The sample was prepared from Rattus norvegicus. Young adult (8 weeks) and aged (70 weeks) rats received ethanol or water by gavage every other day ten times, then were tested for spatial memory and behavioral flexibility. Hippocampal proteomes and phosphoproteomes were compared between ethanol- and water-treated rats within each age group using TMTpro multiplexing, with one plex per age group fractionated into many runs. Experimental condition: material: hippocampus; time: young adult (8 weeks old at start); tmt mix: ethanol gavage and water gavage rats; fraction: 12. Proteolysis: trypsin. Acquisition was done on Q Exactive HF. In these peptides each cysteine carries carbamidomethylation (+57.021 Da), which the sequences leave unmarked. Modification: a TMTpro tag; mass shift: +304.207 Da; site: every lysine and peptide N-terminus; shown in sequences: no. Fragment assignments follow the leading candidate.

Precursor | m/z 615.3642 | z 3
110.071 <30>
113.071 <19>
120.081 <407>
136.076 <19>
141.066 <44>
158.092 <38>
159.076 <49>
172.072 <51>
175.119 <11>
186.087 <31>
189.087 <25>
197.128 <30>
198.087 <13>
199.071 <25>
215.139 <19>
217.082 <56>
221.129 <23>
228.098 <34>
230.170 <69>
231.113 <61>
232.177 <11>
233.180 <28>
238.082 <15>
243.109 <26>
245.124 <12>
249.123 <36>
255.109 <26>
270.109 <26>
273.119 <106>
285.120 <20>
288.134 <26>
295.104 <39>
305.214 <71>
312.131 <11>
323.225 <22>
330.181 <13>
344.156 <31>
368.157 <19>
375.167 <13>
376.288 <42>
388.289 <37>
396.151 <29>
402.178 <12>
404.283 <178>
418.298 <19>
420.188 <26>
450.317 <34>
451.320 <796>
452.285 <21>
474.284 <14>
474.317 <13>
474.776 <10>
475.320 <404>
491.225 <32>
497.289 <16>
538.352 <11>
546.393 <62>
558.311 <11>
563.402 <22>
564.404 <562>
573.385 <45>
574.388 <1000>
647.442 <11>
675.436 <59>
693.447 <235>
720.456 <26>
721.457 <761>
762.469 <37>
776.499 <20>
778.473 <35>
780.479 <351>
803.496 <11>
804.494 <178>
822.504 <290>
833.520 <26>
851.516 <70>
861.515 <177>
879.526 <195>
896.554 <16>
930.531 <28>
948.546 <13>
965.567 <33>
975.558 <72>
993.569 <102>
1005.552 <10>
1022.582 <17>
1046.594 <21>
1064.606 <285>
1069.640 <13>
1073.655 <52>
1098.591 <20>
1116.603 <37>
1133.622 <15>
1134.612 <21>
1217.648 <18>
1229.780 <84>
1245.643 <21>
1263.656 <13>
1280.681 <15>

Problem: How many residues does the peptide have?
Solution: A total of 12 residues.

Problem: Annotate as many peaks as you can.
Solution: 120.081 (immonium F), 141.066 (int TG-18), 158.092 (int NA-28), 159.076 (int TG), 172.072 (int GN), 186.087 (int NA), 189.087 (int SE-28), 199.071 (int SE-18), 217.082 (int SE), 221.129 (int FT-28), 231.113 (int FT-18), 243.109 (int GNA), 249.123 (int FT), 255.109 (int TGN-18), 273.119 (int TGN), 305.214 (tag ion), 344.156 (int TGNA), 376.288 (a1), 404.283 (b1), 420.188 (int FTGN), 451.320 (y1), 475.320 (b2), 546.393 (a3), 564.404 (y2), 574.388 (b3), 675.436 (y3-18), 693.447 (y3), 721.457 (b4), 762.469 (y4-18), 780.479 (y4), 804.494 (b5-18), 822.504 (b5), 851.516 (y5), 861.515 (b6-18), 879.526 (b6), 965.567 (y6), 975.558 (b7-18), 993.569 (b7), 1005.552 (y7-17), 1022.582 (y7), 1046.594 (b8-18), 1064.606 (b8), 1133.622 (b9-18), 1134.612 (b9-17), 1263.656 (b10-17), 1280.681 (b10)

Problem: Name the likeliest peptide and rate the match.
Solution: VAVFTGNASEIK
Assignment confidence: 0.99
Other candidates: none found

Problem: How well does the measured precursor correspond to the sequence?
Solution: Error in ppm: +0.4 (calculated m/z 615.3640).

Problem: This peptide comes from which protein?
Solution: Large ribosomal subunit protein uL1m (Mrpl1, D3ZFE9), residues 186 to 197.